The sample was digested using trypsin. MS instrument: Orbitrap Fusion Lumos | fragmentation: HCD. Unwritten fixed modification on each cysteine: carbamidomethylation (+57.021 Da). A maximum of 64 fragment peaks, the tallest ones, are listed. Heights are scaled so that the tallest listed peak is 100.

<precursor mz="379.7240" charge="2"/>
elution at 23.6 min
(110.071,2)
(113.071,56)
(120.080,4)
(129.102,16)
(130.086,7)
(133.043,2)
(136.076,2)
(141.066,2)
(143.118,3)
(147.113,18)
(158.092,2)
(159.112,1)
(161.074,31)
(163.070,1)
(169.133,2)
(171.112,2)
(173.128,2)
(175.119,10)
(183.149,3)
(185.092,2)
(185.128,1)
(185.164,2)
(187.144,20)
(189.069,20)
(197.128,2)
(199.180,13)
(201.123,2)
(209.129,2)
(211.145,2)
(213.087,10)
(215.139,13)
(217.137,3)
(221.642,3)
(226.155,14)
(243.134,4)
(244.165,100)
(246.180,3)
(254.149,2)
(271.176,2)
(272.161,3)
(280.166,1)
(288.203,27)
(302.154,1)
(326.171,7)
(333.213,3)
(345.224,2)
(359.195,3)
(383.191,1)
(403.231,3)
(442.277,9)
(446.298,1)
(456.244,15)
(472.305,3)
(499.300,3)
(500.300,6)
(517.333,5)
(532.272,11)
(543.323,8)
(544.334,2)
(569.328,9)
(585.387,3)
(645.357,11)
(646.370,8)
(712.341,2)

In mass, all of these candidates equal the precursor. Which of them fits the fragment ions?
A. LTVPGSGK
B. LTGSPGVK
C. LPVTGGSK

B, namely LTGSPGVK. Per candidate, the matched b and y ions number 3 for A, 7 for B and 3 for C.

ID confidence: 0.99
Ion assignments:
y1-H2O 129.102
y1-NH3 130.086
y1 147.113
a2 187.144
b2-H2O 197.128
b2 215.139
a3 244.165
y2 246.180
b3-H2O 254.149
b3 272.161
b4 359.195
b5 456.244
y7 645.357